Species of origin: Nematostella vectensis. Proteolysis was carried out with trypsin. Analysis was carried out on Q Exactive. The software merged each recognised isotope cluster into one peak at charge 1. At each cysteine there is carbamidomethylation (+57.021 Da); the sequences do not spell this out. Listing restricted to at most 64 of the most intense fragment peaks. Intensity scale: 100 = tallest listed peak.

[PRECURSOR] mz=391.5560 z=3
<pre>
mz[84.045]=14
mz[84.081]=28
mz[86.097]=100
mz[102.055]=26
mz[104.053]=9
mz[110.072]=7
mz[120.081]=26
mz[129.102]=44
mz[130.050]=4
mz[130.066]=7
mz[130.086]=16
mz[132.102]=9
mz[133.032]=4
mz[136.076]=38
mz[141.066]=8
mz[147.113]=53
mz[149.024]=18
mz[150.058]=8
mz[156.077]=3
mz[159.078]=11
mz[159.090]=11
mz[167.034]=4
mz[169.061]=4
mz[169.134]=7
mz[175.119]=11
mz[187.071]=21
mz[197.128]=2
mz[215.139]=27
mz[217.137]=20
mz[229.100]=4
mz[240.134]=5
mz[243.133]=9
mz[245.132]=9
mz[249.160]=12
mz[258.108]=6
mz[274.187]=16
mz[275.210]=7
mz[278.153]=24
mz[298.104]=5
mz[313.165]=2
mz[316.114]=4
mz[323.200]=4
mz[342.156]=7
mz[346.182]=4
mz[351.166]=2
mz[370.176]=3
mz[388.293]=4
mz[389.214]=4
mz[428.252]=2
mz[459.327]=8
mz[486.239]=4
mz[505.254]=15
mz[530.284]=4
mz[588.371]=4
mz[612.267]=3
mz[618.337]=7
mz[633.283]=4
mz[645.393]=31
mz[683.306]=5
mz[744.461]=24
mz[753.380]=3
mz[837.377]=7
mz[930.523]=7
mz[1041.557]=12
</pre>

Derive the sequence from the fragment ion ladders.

The precursor ion at m/z 391.5560 carries charge 3+, so its neutral mass is 1171.646 Da.

y series from the C-terminal end, starting value H2O + H+ (19.018):
y1 147.113: +128.095 = K
y2 275.210: +128.097 = K
y3 388.293: +113.083 = L/I
y4 459.327: +71.034 = A
y5 588.371: +129.044 = E
y6 645.393: +57.022 = G
y7 744.461: +99.068 = V
y ion 930.523: +186.062 = possibly W, or A + D, or E + G (order not shown)
The gap from the last y ion to the whole peptide (MH+) is 242.13, which corresponds to possibly E + L/I, or K + N (order not shown)

These singly charged ions give only part of the sequence: [242.13][186.062]VGEALKK. Any L could be I.

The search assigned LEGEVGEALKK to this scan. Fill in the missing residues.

LE accounts for the 242.13 gap (calc. 242.127).
GE accounts for the 186.062 gap (calc. 186.064).
Calculated mass 1171.645 Da; observed 1171.646 Da.

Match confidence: 99%
Annotation: immonium E-H2O at 84.045, immonium K-NH3 at 84.081, immonium L/I at 86.097, immonium E at 102.055, y1-H2O at 129.102, y1-NH3 at 130.086, y1 at 147.113, internal EG-CO at 159.078, internal EG-H2O at 169.061, internal EG at 187.071, a2 at 215.139, b2 at 243.133, internal GEA at 258.108, y2 at 275.210, internal EGE-H2O at 298.104, internal EGE at 316.114, y6 2+ at 323.200, y3 at 388.293, y8-H2O 2+ at 428.252, y4 at 459.327, y10 2+ at 530.284, y5 at 588.371, y6 at 645.393, y7 at 744.461, y9 at 930.523, y10-H2O at 1041.557